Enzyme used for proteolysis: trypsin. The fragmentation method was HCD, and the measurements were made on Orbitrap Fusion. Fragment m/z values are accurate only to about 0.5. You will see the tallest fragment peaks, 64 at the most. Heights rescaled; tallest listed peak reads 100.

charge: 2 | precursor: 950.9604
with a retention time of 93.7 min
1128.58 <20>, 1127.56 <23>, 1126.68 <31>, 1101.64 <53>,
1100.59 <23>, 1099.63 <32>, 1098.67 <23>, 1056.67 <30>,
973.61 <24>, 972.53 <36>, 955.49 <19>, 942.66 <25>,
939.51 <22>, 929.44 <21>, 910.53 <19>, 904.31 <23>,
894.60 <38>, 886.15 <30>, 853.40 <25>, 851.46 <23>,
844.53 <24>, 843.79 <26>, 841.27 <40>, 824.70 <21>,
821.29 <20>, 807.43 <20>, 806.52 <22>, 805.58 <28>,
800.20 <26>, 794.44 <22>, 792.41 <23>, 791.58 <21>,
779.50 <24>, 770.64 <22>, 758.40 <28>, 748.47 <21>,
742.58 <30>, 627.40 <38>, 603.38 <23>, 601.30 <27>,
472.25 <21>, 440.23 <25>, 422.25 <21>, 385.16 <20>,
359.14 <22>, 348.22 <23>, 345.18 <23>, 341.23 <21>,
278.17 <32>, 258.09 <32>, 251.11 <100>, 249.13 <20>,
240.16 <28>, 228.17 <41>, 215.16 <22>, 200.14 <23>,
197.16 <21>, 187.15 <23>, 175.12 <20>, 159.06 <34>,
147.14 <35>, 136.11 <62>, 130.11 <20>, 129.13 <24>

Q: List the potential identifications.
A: ITEQEAQEMVDHLVMK (prob. 0.99)

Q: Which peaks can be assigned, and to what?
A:
1101.64  y9
894.60  y15^2+
627.40  y5
972.53  y8
147.14  y1
278.17  y2
601.30  b5
129.13  y1-H2O
779.50  y13^2+
973.61  y8 isotope
187.15  a2
359.14  y3-H2O
215.16  b2
197.16  b2-H2O
929.44  b8
472.25  b4
955.49  y8-NH3

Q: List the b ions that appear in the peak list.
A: b2, b4, b5 and b8.

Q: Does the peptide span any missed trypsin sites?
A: No site was missed.

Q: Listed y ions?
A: y1, y2, y5, y8, y9, y13 and y15.

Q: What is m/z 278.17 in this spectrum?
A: The peak at m/z 278.17 is the ion y2, which here means the last 2 residues (MK), charge 1+.